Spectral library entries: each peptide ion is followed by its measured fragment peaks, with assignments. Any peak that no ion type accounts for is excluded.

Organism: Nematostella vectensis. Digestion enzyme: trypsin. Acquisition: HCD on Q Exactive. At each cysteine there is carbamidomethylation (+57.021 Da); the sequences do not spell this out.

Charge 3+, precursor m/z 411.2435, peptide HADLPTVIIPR
86.10|83[imm L/I] 110.07|56[imm H] 112.09|3[imm R-NH3] 158.09|3[y1-NH3] 175.12|29[y1] 181.11|3[a2]
185.16|7[int(VI-CO)] 199.18|16[int(II-CO)] 209.10|20[b2] 213.16|5[int(VI)] 227.18|3[int(II)] 255.14|34[y2-NH3]
272.17|61[y2] 306.12|16[b3-H2O] 309.15|3[b6-H2O^2] 324.13|34[b3] 358.69|5[b7-H2O^2] 385.26|52[y3]
409.22|19[a4] 437.21|80[b4] 498.34|100[y4] 597.41|28[y5] 617.30|27[b6-H2O] 635.32|10[b6]
698.45|7[y6] 716.37|7[b7-H2O] 734.39|6[b7] 829.45|2[b8-H2O]
Chance of being right: 0.99

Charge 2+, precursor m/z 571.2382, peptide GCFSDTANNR
87.06|9[imm N] 120.08|81[imm F] 133.04|9[imm C(cam)] 175.12|8[y1] 189.09|6[int(DT-CO)] 190.06|25[a2]
207.11|7[int(FS-CO)] 217.08|8[int(DT)] 218.06|100[b2] 235.11|3[int(FS)] 289.16|3[y2] 365.13|6[b3]
403.20|12[y3] 474.24|19[y4] 575.29|46[y5] 672.31|2[y6-H2O] 690.32|33[y6] 759.34|6[y7-H2O]
777.35|65[y7] 906.40|6[y8-H2O] 907.39|3[y8-NH3] 924.42|58[y8]
Chance of being right: 0.99

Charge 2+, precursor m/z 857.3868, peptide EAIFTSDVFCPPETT
120.08|34[imm F] 201.09|15[b2] 203.10|9[y2-H2O] 221.11|4[y2] 284.12|14[int(SDV-H2O)] 286.10|59[int(TSD-H2O)]
302.13|8[int(SDV)] 304.11|13[int(TSD)] 314.17|7[b3] 324.15|12[int(PPE)] 425.20|10[int(PPET)] 447.21|9[y4]
526.25|15[y5-H2O] 544.26|100[y5] 704.29|4[y6] 863.41|4[b8]
Chance of being right: 0.99

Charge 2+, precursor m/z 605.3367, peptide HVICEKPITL
84.04|19[imm E-H2O] 84.08|42[imm K-NH3] 86.10|95[imm L/I] 102.06|17[imm E] 110.07|100[imm H] 133.04|14[imm C(cam)]
209.14|90[a2] 215.14|12[y2-H2O] 233.15|19[y2] 237.13|90[b2] 332.21|16[b3-H2O] 350.22|13[b3]
403.16|15[int(ICE)] 432.72|9[b7^2] 443.29|15[y4] 489.27|13[b8^2] 767.39|14[b6] 973.53|21[y8]
Chance of being right: 0.95

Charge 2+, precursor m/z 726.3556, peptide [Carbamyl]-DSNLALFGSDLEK
102.06|7[imm E] 120.08|23[imm F] 129.10|38[y1-H2O] 130.09|8[y1-NH3] 131.05|9[a1] 147.11|17[y1]
159.04|35[b1] 201.12|98[int(DL-CO)] 202.08|21[int(SN)] 228.06|7[b2-H2O] 229.12|100[int(DL)] 246.07|7[b2]
258.14|9[y2-H2O] 276.16|8[y2] 315.17|8[int(SNL)] 342.10|48[b3-H2O] 360.11|65[b3] 389.24|10[y3]
407.16|10[int(FGSD)] 445.20|16[a4] 473.20|71[b4] 504.26|8[y4] 527.21|9[b5-NH3] 544.24|32[b5]
591.30|13[y5] 648.32|43[y6] 795.39|62[y7] 908.47|44[y8] 979.51|54[y9]
Chance of being right: 0.90